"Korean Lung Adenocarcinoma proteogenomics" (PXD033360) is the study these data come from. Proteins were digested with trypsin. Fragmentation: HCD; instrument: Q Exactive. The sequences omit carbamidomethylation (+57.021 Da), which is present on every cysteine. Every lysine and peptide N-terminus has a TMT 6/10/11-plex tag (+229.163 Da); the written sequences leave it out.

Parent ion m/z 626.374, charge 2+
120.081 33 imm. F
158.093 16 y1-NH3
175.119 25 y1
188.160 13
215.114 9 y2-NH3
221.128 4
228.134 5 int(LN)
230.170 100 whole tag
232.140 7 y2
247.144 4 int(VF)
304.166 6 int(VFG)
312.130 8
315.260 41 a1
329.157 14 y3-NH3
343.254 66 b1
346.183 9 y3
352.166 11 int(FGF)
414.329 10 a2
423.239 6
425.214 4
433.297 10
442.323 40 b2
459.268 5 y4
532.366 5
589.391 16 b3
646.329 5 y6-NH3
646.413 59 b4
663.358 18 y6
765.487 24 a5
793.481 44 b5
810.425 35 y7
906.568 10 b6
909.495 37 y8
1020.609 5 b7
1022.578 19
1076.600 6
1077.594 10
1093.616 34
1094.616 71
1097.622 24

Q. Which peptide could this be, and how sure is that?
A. LVFGFLNGR
Estimated confidence: 99%
Lower-ranked matches: none found

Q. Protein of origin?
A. Purine nucleoside phosphorylase (PNP, P00491), residues 68 to 76.

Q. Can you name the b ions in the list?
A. b1, b2, b3, b4, b5, b6 and b7.

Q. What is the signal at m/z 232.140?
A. m/z: 232.140 | Ion: y2 | Description: the last 2 residues (GR), charge 1+